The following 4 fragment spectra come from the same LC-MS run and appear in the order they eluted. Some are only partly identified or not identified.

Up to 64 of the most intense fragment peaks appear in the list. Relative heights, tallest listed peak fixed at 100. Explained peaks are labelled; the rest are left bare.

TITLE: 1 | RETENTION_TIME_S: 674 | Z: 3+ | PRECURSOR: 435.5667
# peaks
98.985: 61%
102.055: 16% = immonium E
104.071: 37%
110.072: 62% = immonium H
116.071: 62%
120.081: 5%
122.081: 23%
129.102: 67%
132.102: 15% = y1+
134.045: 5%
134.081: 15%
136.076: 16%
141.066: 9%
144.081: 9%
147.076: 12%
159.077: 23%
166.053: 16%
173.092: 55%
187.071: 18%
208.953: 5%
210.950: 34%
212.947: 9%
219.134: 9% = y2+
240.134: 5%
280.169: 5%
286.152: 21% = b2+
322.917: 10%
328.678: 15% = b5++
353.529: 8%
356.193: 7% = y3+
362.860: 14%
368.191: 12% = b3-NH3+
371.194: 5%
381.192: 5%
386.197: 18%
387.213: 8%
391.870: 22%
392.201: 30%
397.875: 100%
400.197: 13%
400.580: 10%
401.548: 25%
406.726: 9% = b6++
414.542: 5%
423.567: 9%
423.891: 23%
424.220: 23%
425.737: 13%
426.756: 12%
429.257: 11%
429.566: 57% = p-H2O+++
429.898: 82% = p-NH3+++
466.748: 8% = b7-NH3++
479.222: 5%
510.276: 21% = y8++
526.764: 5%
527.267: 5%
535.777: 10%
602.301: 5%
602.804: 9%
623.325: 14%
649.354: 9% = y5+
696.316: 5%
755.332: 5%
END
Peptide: REVRDRHHSL (0.75)

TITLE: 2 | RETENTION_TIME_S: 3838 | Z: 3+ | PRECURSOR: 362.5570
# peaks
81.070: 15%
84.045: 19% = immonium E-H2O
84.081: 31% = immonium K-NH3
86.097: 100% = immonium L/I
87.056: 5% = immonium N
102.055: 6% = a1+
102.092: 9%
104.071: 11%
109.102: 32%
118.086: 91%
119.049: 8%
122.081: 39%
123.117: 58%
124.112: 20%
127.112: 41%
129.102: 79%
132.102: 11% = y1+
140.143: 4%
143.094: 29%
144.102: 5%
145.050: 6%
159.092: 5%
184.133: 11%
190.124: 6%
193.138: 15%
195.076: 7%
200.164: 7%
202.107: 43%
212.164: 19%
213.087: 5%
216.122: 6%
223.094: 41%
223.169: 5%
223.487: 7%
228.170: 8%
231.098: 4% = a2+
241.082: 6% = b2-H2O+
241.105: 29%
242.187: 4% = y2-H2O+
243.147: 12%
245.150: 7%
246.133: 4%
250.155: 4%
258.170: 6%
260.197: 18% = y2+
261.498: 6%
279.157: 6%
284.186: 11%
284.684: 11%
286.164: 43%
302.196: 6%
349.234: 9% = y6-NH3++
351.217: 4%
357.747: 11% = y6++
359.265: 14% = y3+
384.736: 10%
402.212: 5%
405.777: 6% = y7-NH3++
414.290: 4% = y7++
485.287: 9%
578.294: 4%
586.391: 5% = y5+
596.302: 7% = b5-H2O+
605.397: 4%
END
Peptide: EEIKNLVKL (0.98)

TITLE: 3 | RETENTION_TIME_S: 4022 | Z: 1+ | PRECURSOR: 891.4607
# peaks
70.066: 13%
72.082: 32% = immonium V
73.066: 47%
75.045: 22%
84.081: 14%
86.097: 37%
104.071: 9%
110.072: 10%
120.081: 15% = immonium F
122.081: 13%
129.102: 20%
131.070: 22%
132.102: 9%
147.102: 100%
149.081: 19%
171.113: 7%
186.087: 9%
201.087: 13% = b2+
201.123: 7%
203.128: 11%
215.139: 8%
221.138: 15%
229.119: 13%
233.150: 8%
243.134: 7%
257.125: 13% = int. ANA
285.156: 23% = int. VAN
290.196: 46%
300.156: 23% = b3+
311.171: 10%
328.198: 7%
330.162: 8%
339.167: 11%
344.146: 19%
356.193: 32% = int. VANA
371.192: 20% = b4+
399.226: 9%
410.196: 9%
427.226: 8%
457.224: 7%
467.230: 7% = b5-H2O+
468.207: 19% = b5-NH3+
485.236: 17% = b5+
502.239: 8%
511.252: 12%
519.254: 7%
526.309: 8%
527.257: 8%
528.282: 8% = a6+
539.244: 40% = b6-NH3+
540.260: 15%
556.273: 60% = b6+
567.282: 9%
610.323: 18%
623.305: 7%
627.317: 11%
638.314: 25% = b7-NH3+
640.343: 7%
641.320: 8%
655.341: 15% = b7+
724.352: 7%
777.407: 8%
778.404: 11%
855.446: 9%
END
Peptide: AEVANAVAF (0.95)

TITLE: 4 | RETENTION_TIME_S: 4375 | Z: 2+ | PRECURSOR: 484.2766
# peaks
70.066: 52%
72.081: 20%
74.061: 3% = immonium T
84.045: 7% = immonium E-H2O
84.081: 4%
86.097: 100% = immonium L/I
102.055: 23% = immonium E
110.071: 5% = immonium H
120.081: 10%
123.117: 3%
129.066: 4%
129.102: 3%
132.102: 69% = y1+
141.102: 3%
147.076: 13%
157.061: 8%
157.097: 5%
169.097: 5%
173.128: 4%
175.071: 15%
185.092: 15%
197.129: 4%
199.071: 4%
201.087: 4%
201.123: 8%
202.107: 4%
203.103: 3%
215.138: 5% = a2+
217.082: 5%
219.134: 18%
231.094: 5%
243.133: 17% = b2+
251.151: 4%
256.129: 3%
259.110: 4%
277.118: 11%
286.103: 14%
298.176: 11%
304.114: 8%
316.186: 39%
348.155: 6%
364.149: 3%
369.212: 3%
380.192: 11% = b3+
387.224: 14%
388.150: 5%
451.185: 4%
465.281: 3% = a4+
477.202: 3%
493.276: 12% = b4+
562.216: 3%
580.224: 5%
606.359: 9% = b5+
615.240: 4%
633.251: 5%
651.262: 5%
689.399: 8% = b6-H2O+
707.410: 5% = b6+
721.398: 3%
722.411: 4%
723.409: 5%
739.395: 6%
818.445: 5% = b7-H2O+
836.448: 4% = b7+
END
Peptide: LEHLITEL (0.85)

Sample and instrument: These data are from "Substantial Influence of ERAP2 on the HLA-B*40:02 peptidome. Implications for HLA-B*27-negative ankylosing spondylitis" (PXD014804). The biological material was derived from Homo sapiens. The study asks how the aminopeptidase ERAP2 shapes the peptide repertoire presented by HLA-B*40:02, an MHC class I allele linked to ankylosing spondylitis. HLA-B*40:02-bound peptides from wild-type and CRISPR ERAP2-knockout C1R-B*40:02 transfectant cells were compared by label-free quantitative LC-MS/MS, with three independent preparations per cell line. The sample: strain: HMy2.C1R transfected with HLA-B*40:02; material: B lymphoblastoid cells; extract: HLA class I-bound peptides (W6/32 immunoaffinity, acid elution). No protease was added before measurement. The mass spectrometer used was Q Exactive, with HCD as the fragmentation method.